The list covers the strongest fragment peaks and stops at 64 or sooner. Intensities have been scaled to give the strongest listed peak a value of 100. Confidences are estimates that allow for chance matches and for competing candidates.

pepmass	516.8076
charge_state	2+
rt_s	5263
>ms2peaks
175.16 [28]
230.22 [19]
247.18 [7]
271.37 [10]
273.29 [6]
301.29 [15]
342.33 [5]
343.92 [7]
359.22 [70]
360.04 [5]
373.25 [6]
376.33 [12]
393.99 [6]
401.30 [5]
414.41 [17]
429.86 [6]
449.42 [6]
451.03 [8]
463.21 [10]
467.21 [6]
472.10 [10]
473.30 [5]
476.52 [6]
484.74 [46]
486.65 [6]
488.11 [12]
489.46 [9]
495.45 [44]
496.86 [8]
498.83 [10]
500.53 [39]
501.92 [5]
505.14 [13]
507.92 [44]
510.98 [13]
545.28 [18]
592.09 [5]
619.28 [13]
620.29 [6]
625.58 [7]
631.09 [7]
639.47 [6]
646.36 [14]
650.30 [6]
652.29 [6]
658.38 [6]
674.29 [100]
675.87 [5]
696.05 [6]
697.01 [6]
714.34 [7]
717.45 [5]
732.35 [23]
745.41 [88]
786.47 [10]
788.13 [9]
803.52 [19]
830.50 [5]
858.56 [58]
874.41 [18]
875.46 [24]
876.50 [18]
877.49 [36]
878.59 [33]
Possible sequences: {"(tmt)-ALMEALR": "70%", "(tmt)-ALMEAIR": "30%"}
Ion assignments (first sequence):
175.16	y1
359.22	y3
488.11	y4
619.28	y5
732.35	y6
301.29	b1
414.41	b2
545.28	b3
674.29	b4
745.41	b5
858.56	b6
342.33	y3-NH3
714.34	y6-H2O
273.29	a1
646.36	a4
717.45	a5
830.50	a6
507.92	prec-H2O++
360.04	y3 13C
620.29	y5 13C

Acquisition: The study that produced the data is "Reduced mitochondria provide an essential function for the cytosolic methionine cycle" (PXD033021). The sample originates from Paratrimastix pyriformis. Sample details: material: cells; tmt channels: differential centrifugation subcellular fractions (LOPIT). Digestion enzyme: trypsin. Setup: Orbitrap Fusion, CID. MS2 resolution: low (0.5 m/z tolerance).